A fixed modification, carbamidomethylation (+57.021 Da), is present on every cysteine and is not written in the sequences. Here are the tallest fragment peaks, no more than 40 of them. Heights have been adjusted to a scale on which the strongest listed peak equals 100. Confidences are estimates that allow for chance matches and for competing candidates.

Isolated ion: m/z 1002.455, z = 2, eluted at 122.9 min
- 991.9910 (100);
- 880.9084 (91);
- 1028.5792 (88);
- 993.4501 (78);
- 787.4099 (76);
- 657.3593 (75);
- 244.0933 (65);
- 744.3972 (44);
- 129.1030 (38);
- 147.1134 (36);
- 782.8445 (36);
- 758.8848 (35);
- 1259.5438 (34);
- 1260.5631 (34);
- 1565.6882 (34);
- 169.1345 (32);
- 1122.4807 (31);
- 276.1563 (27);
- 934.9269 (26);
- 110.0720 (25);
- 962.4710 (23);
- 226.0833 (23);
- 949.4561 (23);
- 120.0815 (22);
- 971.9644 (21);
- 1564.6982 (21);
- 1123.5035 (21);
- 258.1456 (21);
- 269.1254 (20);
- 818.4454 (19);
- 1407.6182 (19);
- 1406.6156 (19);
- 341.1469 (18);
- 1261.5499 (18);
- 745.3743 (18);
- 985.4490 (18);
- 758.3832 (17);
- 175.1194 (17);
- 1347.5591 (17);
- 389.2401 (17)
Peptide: ENPVGTFHCSMSPGNLEK
Probability: 99%
Alternative assignments: none
Modified residues: only the fixed ones
Chemical formula: C84H130N24O29S2
Theoretical neutral mass: 2002.8877 Da
Intensity explained: 60%
From protein: Tyrosine-protein phosphatase non-receptor type 9 (PTPN9, P43378)
Organism: Homo sapiens
Order not shown by the fragments: E1-N2, G5-T6, S10-M11, P13-N15
Peak assignments: y16^2 = 880.9084, p-18^2 = 993.4501, y6 = 657.3593, b2 = 244.0933, y7 = 744.3972, y1-18 = 129.1030, y1 = 147.1134, y14^2 = 782.8445, y11 = 1259.5438, y14 M+1 = 1565.6882, y10 = 1122.4807, y2 = 276.1563, imm. H = 110.0720, y9 = 962.4710, b2-18 = 226.0833, imm. F = 120.0815, y14 = 1564.6982, y2-18 = 258.1456, PGN internal = 269.1254, y12 M+1 = 1407.6182, y12 = 1406.6156, b3 = 341.1469, b12 = 1347.5591, y3 = 389.2401

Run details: The sample was prepared from Homo sapiens. Experimental condition: material: cells; extract: HLA class I bound peptides (immunoprecipitation); fraction: SCX fraction 2. Note that fragmentation was by HCD.